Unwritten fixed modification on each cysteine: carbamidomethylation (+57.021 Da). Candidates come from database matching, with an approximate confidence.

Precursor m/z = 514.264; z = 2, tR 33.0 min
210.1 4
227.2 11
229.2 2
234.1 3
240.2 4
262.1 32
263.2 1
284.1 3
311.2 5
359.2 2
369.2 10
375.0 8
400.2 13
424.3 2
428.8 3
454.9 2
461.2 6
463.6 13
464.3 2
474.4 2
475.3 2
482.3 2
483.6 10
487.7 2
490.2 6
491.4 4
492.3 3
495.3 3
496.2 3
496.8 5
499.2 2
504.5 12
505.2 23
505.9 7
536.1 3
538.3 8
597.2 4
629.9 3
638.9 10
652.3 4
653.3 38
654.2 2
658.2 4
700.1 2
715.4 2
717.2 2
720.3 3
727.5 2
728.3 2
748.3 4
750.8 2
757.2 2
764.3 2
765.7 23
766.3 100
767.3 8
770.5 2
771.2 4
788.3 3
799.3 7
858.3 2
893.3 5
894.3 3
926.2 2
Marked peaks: 234.1 = a(2), 240.2 = y(2), 262.1 = b(2), 311.2 = y(3), 375.0 = b(3), 424.3 = y(4), 463.6 = y(8)^2+, 490.2 = b(4), 505.2 = precursor-H2O^2+, 538.3 = y(5), 653.3 = y(6), 654.2 = y(6) 13C, 717.2 = b(6), 748.3 = y(7)-H2O, 766.3 = y(7), 767.3 = y(7) 13C, 771.2 = b(7)-NH3, 788.3 = b(7)
Sequence: TCLDNLASK[Label:13C(6)], near certain, 99%
Mods: a heavy SILAC label on K9
Chemical formula: C35[13C]6H72N12O16S
Explained intensity: 56%
Bonds covered: 7 of 8
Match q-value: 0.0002
Protein: Ras GTPase-activating-like protein IQGAP1 (Iqgap1, Q9JKF1)
Residues: 1533-1541
Species: Mus musculus
Neutral mass: 1026.513 Da
Stretches of unproven order: S8-K9

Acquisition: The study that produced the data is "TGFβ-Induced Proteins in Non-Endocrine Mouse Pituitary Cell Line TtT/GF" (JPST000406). The sample derives from Mus musculus. Sample details: strain: TtT/GF; material: cultured cells; silac mix: vehicle (light) and TGFβ (heavy); fraction: fraction 9. The protease used was trypsin. MS used: LTQ Orbitrap. The fragment scans are low resolution (about ±0.5 m/z).